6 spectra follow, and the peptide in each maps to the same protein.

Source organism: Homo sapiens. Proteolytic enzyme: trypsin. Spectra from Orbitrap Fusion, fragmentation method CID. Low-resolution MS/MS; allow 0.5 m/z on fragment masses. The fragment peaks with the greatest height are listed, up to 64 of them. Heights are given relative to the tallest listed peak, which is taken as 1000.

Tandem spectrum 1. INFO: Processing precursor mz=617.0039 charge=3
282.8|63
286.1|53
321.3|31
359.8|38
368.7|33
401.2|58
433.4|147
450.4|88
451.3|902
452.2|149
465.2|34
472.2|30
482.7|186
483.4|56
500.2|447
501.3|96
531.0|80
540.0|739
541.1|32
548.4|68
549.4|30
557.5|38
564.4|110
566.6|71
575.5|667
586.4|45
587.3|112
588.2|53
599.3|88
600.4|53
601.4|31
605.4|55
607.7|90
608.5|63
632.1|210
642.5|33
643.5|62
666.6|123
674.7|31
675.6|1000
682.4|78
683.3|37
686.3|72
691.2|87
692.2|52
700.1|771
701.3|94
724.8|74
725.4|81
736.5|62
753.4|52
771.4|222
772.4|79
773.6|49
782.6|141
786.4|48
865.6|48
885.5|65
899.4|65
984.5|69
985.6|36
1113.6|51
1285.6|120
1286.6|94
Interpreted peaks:
* 451.3 = y1 +K[+304.2071]
* 564.4 = y2 +L
* 282.8 = y2++
* 736.5 = y4 +GD
* 368.7 = y4++
* 865.6 = y5 +E
* 482.7 = y6++ +V
* 540.0 = y7++ +N
* 575.5 = y8++ +A
* 632.1 = y9++ +L
* 675.6 = y10++ +S
* 725.4 = y11++ +V
* 782.6 = y12++ +D
* 286.1 = b3 +GEV
* 401.2 = b4 +D
* 500.2 = b5 +V
* 587.3 = b6 +S
* 771.4 = b8 +LA
* 885.5 = b9 +N
* 984.5 = b10 +V
* 1113.6 = b11 +E
* 557.5 = b11++
* 1285.6 = b13 +GD
* 643.5 = b13++
* 700.1 = b14++ +L
* 531.0 = y7-H2O++
* 666.6 = y10-H2O++
* 682.4 = b7-H2O
* 753.4 = b8-H2O
* 548.4 = b11-H2O++
* 472.2 = a5
* 433.4 = y1-H2O or y5++
* 452.2 = y1 13C
* 501.3 = b5 13C
* 588.2 = b6 13C
* 683.3 = b7-H2O 13C
* 772.4 = b8 13C
* 985.6 = b10 13C
* 1286.6 = b13 13C
Possible sequences:
  GEVDVSLANVEGDLK[+304.2071] | very strong, 99%

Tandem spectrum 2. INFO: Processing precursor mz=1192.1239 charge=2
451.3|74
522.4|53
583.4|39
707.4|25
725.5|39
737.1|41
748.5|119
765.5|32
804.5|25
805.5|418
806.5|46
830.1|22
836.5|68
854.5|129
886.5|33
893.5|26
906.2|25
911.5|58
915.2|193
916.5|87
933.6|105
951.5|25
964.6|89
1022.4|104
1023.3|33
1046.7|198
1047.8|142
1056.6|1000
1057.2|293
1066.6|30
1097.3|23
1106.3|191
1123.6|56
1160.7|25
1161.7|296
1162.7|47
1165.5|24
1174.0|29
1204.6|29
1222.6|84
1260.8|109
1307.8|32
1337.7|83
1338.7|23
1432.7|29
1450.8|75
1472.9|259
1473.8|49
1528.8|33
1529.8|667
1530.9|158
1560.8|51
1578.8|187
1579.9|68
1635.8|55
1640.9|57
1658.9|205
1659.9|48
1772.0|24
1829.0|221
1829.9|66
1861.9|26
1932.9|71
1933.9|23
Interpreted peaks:
* 451.3 = y1 +K[+304.2071]
* 522.4 = y2 +A
* 748.5 = y4 +PE
* 805.5 = y5 +G
* 933.6 = y6 +Q
* 1046.7 = y7 +L
* 1161.7 = y8 +D
* 1260.8 = y9 +V
* 1472.9 = y11 +PD
* 737.1 = y11++
* 1529.8 = y12 +G
* 765.5 = y12++
* 1658.9 = y13 +E
* 830.1 = y13++
* 1772.0 = y14 +L
* 886.5 = y14++
* 1829.0 = y15 +G
* 915.2 = y15++
* 964.6 = y16++ +V
* 1056.6 = y18++ +PS
* 1106.3 = y19++ +V
* 725.5 = b8
* 854.5 = b9 +E
* 911.5 = b10 +G
* 1123.6 = b12 +PD
* 1222.6 = b13 +V
* 1337.7 = b14 +D
* 1450.8 = b15 +L
* 1578.8 = b16 +Q
* 1635.8 = b17 +G
* 1861.9 = b19 +PE
* 1932.9 = b20 +A
* 916.5 = y6-NH3
* 1640.9 = y13-H2O
* 707.4 = b8-H2O
* 836.5 = b9-H2O
* 893.5 = b10-H2O
* 1204.6 = b13-H2O
* 1432.7 = b15-H2O
* 1560.8 = b16-H2O
* 806.5 = y5 13C
* 1047.8 = y7 13C
* 1162.7 = y8 13C
* 1338.7 = b14 13C
* 1473.8 = y11 13C
* 1530.9 = y12 13C
* 1579.9 = b16 13C
* 1659.9 = y13 13C
* 1829.9 = y15 13C
* 1933.9 = b20 13C
Possible sequences:
  GDVPSVGLEGPDVDLQGPEAK[+304.2071] | very strong, 99%

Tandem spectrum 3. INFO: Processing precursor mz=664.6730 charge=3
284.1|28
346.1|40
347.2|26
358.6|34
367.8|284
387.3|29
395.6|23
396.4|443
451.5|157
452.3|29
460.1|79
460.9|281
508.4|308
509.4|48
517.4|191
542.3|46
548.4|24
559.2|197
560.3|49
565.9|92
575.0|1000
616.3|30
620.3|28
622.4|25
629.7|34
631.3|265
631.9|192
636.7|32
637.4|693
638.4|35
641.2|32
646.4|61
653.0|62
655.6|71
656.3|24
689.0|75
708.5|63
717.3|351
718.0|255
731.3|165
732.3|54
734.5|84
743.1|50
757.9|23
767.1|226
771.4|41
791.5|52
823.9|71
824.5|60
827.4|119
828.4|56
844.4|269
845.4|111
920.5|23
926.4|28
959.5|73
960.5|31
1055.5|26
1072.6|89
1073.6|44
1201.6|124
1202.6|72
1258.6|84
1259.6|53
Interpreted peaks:
* 451.5 = y1 +K[+304.2071]
* 508.4 = y2 +G
* 637.4 = y3 +E
* 734.5 = y4 +P
* 367.8 = y4++
* 791.5 = y5 +G
* 396.4 = y5++
* 920.5 = y6 +E
* 460.9 = y6++
* 517.4 = y7++ +I
* 575.0 = y8++ +D
* 631.3 = y9++ +I
* 689.0 = y10++ +D
* 717.3 = y11++ +G
* 767.1 = y12++ +V
* 823.9 = y13++ +N
* 346.1 = b3 +MDV
* 460.1 = b4 +N
* 559.2 = b5 +V
* 616.3 = b6 +G
* 731.3 = b7 +D
* 844.4 = b8 +I
* 959.5 = b9 +D
* 1072.6 = b10 +I
* 1201.6 = b11 +E
* 1258.6 = b12 +G
* 743.1 = b14++ +PE
* 771.4 = b15++ +G
* 565.9 = y8-H2O++
* 542.3 = b5-NH3
* 827.4 = b8-NH3
* 1055.5 = b10-NH3
* 452.3 = y1 13C
* 509.4 = y2 13C
* 560.3 = b5 13C
* 638.4 = y3 13C
* 732.3 = b7 13C
* 828.4 = b8-NH3 13C
* 845.4 = b8 13C
* 960.5 = b9 13C
* 1073.6 = b10 13C
* 1202.6 = b11 13C
* 1259.6 = b12 13C
Possible sequences:
  MDVNVGDIDIEGPEGK[+304.2071] | very strong, 99%

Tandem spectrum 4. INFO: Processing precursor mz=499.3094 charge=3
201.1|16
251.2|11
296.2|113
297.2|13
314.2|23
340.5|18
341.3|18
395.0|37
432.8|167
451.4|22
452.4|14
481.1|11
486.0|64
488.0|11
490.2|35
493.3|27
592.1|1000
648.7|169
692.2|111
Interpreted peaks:
* 451.4 = y1 +K[+304.2071]
* 486.0 = y6++
* 592.1 = y8++ +PD
* 395.0 = y8+++
* 648.7 = y9++ +I
* 432.8 = y9+++
* 692.2 = y10++ +S
* 314.2 = b3 +ISI
* 296.2 = b3-H2O
* 493.3 = prec-H2O+++
Possible sequences:
  ISIPDVGLHLK[+304.2071] | very strong, 99%

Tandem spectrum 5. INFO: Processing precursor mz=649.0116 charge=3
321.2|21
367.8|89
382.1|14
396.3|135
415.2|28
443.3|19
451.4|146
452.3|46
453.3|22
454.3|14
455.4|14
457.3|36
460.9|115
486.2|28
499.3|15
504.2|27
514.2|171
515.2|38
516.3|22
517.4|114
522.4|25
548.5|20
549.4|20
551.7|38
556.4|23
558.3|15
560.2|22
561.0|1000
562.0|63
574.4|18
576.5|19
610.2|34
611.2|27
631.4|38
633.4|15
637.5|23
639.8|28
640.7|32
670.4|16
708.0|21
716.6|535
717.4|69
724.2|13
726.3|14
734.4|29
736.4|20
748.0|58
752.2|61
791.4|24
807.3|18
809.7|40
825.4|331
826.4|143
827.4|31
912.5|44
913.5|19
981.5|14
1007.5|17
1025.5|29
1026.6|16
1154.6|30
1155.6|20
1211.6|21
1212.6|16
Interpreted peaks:
* 451.4 = y1 +K[+304.2071]
* 522.4 = y2 +A
* 637.5 = y3 +D
* 734.4 = y4 +P
* 367.8 = y4++
* 791.4 = y5 +G
* 396.3 = y5++
* 460.9 = y6++ +E
* 517.4 = y7++ +I
* 561.0 = y8++ +S
* 716.6 = y11++ +PDV
* 752.2 = y12++ +A
* 809.7 = y13++ +D
* 443.3 = b4
* 514.2 = b5 +A
* 825.4 = b8 +PDV
* 912.5 = b9 +S
* 1025.5 = b10 +I
* 1154.6 = b11 +E
* 1211.6 = b12 +G
* 748.0 = b15++ +PDA
* 452.3 = y1 13C
* 515.2 = b5 13C
* 826.4 = b8 13C
* 913.5 = b9 13C
* 1026.6 = b10 13C
* 1155.6 = b11 13C
* 1212.6 = b12 13C
Possible sequences:
  VDIDAPDVSIEGPDAK[+304.2071] | very strong, 99%

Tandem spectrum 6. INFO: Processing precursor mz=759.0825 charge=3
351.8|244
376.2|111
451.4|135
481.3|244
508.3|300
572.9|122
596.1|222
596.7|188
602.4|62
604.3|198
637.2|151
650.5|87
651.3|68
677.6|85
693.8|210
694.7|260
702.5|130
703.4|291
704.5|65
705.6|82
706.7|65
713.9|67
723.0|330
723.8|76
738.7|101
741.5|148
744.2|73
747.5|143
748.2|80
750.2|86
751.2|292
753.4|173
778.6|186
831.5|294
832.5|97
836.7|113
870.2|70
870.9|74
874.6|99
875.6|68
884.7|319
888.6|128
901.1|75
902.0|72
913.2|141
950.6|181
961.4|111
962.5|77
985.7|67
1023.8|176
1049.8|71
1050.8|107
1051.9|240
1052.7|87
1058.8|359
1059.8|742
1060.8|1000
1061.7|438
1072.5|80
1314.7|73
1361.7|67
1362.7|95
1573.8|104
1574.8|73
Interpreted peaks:
* 451.4 = y1 +K[+304.2071]
* 508.3 = y2 +G
* 702.5 = y3 +H[+57.0215]
* 351.8 = y3++
* 874.6 = y5 +GD
* 961.4 = y6 +S
* 481.3 = y6++
* 602.4 = y8++ +LE
* 694.7 = y10++ +PS
* 723.0 = y11++ +G
* 836.7 = y13++ +VQ
* 901.1 = y14++ +E
* 950.6 = y15++ +V
* 376.2 = b1 +[+304.2071]-A
* 604.3 = b3 +VE
* 703.4 = b4 +V
* 831.5 = b5 +Q
* 888.6 = b6 +G
* 985.7 = b7 +P
* 1314.7 = b10 +SLE
* 1573.8 = b13 +SGD
* 884.7 = b14++ +H[+57.0215]
* 913.2 = b15++ +G
* 713.9 = y11-H2O++
* 778.6 = b13-H2O++ or y12-NH3++
* 753.4 = prec-H2O+++
* 704.5 = b4 13C
* 832.5 = b5 13C
* 875.6 = y5 13C
* 962.5 = y6 13C
* 1574.8 = b13 13C
Possible sequences:
  [+304.2071]-AVEVQGPSLESGDH[+57.0215]GK[+304.2071] | strong, 90%

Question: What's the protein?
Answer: Neuroblast differentiation-associated protein AHNAK (AHNAK, Q09666).